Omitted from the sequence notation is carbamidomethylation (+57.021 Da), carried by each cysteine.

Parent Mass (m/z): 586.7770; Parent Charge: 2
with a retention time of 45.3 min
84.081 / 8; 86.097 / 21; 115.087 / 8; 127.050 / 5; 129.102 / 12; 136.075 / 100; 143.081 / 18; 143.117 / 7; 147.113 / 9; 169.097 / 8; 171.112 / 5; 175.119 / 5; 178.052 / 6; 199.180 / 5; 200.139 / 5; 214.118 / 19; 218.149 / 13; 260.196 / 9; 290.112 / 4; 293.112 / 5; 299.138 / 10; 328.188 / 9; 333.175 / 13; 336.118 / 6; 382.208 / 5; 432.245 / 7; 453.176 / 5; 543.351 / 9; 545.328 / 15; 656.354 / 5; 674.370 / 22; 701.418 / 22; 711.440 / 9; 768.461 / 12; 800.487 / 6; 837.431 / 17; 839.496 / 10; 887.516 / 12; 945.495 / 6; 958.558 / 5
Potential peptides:
1) GDYYELVDAK, probability 99%
Calculated monoisotopic mass: 1171.5397 Da; Matched intensity: 56%; Cleavages seen: 7 of 9; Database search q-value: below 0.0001; Protein match: F420-dependent glucose-6-phosphate dehydrogenase (fgd, A0A9R0NWI9); Organism: Amycolatopsis mediterranei; Stretches of unproven order: G1-Y3
Interpreted peaks: 136.075 = Y immonium, 674.370 = y6, 86.097 = L/I immonium, 837.431 = y7, 545.328 = y5, 218.149 = y2, 333.175 = y3, 129.102 = y1-H2O, 147.113 = y1, 328.188 = int. LVD, 84.081 = K-NH3 immonium, 432.245 = y4, 336.118 = b3, 656.354 = y6-H2O, 293.112 = int. YE, 200.139 = y2-H2O
Probable co-eluting peptide: GLYAGPAPIVSK (2+), giving 171.112 = b2, 543.351 = y5, 711.440 = y7, 768.461 = y8, 839.496 = y9

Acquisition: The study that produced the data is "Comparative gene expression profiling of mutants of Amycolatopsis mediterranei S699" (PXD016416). This one is from Amycolatopsis mediterranei S699. Sample conditions: material: cells. Digest: trypsin. Instrument for these spectra: Q Exactive.